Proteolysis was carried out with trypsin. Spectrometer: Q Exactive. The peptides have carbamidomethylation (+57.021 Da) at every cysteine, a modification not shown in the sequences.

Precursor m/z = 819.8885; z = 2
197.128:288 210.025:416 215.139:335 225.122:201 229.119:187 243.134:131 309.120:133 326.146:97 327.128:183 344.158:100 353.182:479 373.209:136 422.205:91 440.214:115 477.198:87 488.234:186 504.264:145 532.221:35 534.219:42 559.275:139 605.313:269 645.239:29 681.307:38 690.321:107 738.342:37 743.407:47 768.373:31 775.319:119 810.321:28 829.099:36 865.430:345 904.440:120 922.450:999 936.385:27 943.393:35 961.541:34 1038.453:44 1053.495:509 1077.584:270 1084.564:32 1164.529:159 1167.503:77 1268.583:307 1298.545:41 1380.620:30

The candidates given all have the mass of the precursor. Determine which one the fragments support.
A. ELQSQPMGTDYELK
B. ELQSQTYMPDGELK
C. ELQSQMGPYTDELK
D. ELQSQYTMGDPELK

C
Matching b and y ions: 4 for A, 3 for B, 8 for C and 4 for D.

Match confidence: very strong, 99%
Identified fragments:
  504.264 y4
  605.313 y5
  768.373 y6
  865.430 y7
  922.450 y8
  1053.495 y9
  1268.583 y11
  243.134 b2
  904.440 y8-H2O
  1164.529 y10-NH3
  225.122 b2-H2O
  353.182 b3-H2O
  440.214 b4-H2O
  215.139 a2
  326.146 internal QSQ-H2O
  344.158 internal QSQ
  477.198 internal PYTD